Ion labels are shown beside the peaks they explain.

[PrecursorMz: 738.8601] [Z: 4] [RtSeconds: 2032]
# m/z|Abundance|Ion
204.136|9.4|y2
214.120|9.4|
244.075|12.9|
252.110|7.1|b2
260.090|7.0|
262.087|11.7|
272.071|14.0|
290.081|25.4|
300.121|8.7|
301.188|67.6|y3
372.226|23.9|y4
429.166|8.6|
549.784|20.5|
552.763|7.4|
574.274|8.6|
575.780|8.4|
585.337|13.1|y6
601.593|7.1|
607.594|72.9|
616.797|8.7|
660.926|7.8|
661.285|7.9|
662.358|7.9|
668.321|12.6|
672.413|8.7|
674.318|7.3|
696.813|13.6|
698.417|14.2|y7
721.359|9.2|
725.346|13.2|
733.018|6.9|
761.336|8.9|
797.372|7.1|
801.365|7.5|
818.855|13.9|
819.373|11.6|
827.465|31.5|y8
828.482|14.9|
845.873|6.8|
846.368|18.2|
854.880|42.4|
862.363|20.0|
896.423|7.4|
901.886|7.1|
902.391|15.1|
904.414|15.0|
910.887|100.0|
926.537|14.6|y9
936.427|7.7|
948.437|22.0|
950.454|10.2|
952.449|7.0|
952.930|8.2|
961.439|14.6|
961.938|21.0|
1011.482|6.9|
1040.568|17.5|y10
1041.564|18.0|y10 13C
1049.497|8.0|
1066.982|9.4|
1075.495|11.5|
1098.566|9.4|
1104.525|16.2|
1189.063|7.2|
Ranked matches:
* NHKEEMSQLTGQNSGD[+57.0215]VNVEINVAPGK, 0.10
* NHKE[+57.0215]EMSQLTGQNSGDVNVEINVAPGK, 0.05
* NHKEE[+57.0215]MSQLTGQNSGDVNVEINVAPGK, 0.05
* NHKEEM[+57.0215]SQLTGQNSGDVNVEINVAPGK, 0.05
Neutral mass: 2951.411 Da

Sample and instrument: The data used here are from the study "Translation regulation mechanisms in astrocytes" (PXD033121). Sample source (organism): Mus musculus. Cleavage enzyme: trypsin. For these measurements the instrument was Q Exactive HF and fragmentation was done by HCD.